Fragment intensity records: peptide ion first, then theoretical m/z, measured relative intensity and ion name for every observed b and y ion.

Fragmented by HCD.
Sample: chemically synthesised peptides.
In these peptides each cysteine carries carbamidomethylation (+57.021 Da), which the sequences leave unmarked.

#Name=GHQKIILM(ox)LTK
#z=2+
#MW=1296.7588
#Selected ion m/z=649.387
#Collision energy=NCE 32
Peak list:
147.113  22 (y1)
195.088  100 (b2)
248.160  19 (y2)
323.146  43 (b3)
361.245  10 (y3)
451.241  8 (b4)
469.268  3 (b8 2+)
508.280  8 (y4)
525.810  3 (b9 2+)
564.325  14 (b5)
620.876  6 (y10 2+)
621.364  16 (y5)
677.409  9 (b6)
734.448  15 (y6)
790.493  7 (b7)
847.532  21 (y7)
937.529  3 (b8)
975.627  21 (y8)
1050.613  3 (b9)
1103.686  16 (y9)

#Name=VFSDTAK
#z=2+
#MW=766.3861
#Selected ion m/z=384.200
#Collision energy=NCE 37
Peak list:
147.113  100 (y1)
218.150  51 (y2)
247.144  3 (b2)
319.198  51 (y3)
434.225  14 (y4)
521.257  47 (y5)
668.325  24 (y6)

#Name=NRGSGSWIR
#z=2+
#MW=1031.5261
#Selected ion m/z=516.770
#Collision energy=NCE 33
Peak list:
175.119  100 (y1)
271.151  17 (b2)
288.203  9 (y2)
373.172  5 (b7 2+)
459.749  14 (y8 2+)
474.282  5 (y3)
559.258  16 (b6)
618.336  12 (y5)
705.368  12 (y6)
745.338  59 (b7)
762.389  80 (y7)
858.422  33 (b8)

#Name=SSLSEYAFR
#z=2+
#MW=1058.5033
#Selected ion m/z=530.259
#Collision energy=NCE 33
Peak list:
175.071  16 (b2)
175.119  9 (y1)
278.648  1 (y4 2+)
288.155  3 (b3)
322.187  6 (y2)
343.169  1 (y5 2+)
375.187  3 (b4)
386.685  1 (y6 2+)
393.224  12 (y3)
443.227  1 (y7 2+)
504.230  1 (b5)
556.288  34 (y4)
685.330  30 (y5)
738.330  1 (b7)
772.362  100 (y6)
885.446  25 (y7)
972.479  2 (y8)

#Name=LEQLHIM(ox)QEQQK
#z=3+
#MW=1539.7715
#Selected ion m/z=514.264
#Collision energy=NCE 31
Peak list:
147.113  27 (y1)
243.134  37 (b2)
275.171  10 (y2)
371.193  8 (b3)
403.230  9 (y3)
529.258  61 (y8 2+)
532.273  8 (y4)
585.800  32 (y9 2+)
649.830  44 (y10 2+)
660.331  16 (y5)
714.351  100 (y11 2+)
807.367  32 (y6)
881.455  3 (b7)
920.451  26 (y7)
1057.510  17 (y8)

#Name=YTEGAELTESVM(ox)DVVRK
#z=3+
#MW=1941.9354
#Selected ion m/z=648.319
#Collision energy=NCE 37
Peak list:
147.113  15 (y1)
265.118  54 (b2)
303.214  39 (y2)
382.210  12 (y6 2+)
402.282  30 (y3)
431.744  5 (y7 2+)
475.260  14 (y8 2+)
501.351  85 (y4)
539.782  13 (y9 2+)
590.306  23 (y10 2+)
616.378  64 (y5)
646.848  24 (y11 2+)
651.262  8 (b6)
711.369  14 (y12 2+)
746.887  4 (y13 2+)
763.413  63 (y6)
775.398  14 (y14 2+)
839.919  8 (y15 2+)
862.482  31 (y7)
949.514  88 (y8)
1078.556  60 (y9)
1179.604  100 (y10)
1292.688  31 (y11)
1421.730  11 (y12)
1549.789  7 (y14)